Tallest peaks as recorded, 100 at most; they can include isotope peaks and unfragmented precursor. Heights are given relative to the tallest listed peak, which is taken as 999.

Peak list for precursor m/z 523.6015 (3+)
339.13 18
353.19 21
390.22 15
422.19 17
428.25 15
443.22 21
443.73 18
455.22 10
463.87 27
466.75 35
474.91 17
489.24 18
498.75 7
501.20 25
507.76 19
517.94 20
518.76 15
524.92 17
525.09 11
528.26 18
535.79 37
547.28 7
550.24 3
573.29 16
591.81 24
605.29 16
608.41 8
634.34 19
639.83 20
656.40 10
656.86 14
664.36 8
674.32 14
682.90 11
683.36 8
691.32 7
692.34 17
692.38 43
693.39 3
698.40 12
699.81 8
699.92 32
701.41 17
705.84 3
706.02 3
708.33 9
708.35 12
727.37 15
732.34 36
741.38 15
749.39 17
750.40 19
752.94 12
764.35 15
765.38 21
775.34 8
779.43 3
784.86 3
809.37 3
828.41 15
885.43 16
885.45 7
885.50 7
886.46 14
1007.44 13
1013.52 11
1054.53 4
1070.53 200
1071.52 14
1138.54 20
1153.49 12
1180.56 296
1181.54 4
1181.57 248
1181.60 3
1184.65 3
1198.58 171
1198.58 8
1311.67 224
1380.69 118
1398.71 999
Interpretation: AVSLQGQH[Carbamidomethyl]GPFQSR
How sure: likely
Observed mass: 1567.783 Da
Ions assigned: 634.34 = y(5), 885.45 = y(7), 443.22 = y(7)²⁺, 1013.52 = y(8), 1070.53 = y(9), 1198.58 = y(10), 1311.67 = y(11), 1398.71 = y(12), 749.39 = y(13)²⁺, 1180.56 = y(10)-H2O, 1181.54 = y(10)-NH3, 1380.69 = y(12)-H2O, 507.76 = b(10)-H2O²⁺, 517.94 = parent-NH3³⁺, 443.73 = y(7)²⁺ M+1, 1181.57 = y(10)-H2O M+1

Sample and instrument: Sample species: Arabidopsis thaliana. Sample conditions: material: seedlings; time: 10 days; extract: anti-GFP immunoprecipitation. Protein digestion was performed with trypsin. Fragment spectra were generated by CID and measured on timsTOF Pro.